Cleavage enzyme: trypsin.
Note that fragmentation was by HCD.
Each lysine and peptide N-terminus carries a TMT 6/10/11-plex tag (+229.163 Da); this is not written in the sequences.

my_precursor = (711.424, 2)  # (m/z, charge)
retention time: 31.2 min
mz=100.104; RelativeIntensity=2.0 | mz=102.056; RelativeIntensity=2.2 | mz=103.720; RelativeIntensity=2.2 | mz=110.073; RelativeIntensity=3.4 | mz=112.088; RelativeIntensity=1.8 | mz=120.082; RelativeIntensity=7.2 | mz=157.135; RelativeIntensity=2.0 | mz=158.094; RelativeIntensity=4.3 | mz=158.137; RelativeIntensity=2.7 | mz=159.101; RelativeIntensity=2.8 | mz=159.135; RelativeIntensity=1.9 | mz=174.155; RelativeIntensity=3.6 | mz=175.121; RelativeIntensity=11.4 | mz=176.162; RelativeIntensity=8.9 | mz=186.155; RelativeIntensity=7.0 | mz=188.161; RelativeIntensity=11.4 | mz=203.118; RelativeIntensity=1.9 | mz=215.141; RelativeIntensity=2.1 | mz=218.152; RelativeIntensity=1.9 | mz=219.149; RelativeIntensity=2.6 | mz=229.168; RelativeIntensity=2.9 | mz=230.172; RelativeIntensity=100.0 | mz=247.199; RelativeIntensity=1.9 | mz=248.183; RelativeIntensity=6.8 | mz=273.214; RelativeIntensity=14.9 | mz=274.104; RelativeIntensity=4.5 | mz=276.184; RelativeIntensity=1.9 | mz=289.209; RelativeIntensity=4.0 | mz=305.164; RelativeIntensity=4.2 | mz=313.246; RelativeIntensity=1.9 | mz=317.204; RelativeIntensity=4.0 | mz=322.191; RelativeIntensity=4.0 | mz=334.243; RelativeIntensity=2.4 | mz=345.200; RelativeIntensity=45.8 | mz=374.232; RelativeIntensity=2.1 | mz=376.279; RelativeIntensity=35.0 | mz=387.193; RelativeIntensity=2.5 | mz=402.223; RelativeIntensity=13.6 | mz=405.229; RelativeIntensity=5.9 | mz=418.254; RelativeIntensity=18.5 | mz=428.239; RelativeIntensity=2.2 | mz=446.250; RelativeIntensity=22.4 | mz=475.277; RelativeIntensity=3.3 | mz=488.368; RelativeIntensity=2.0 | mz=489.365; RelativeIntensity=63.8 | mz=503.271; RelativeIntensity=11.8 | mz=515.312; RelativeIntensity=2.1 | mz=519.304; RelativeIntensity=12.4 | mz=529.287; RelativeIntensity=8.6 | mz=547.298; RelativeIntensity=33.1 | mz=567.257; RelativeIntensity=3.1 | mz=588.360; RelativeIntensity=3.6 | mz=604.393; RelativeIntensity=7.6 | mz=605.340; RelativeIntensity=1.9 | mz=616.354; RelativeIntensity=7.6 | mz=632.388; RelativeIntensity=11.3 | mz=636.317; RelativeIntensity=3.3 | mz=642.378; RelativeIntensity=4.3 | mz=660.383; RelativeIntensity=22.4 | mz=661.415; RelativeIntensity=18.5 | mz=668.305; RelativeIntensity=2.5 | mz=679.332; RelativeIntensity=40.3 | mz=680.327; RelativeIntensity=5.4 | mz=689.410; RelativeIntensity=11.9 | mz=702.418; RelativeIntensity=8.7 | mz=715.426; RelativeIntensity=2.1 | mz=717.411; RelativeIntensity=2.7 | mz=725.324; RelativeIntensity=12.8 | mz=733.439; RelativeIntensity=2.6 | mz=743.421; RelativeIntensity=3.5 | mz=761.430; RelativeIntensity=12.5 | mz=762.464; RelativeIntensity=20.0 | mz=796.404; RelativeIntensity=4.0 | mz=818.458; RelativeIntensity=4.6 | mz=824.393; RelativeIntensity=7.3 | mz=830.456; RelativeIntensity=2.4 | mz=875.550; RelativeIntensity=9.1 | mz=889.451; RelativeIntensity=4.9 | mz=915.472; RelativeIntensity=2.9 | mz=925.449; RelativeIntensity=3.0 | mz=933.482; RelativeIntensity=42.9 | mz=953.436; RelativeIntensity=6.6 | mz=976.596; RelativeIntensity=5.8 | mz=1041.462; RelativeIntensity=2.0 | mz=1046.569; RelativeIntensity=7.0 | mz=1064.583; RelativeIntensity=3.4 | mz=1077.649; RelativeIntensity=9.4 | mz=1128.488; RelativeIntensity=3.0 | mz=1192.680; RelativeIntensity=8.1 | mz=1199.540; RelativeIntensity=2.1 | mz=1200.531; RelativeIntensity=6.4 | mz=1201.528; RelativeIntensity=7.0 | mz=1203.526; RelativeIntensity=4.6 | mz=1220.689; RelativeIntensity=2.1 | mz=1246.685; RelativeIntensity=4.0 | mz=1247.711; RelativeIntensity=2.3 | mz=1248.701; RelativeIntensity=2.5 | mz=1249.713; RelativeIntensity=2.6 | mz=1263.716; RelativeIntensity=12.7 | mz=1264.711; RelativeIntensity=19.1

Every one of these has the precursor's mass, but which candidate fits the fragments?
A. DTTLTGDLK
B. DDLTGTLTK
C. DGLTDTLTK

A, DTTLTGDLK. Count the b and y ions that match: 16 for A, 4 for B and 7 for C.

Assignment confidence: near certain, 99%
Peaks accounted for:
ion	m/z
whole tag	230.172
y2	489.365
b1	345.200
b7	933.482
y1	376.279
b3	547.298
b2	446.250
b4	660.383
y5	762.464
a2	418.254
y4	661.415
b5	761.430
a3	519.304
a4	632.388
y8	1077.649
y6	875.550
prec-H2O²⁺	702.418
b3-H2O	529.287
y3	604.393
b8	1046.569
y7	976.596
b6	818.458
int TGD	274.104
b4-H2O	642.378
a1	317.204
b5-H2O	743.421
b7-H2O	915.472
a5	733.439
int LTGD	387.193
b2-H2O	428.239
int TL	215.141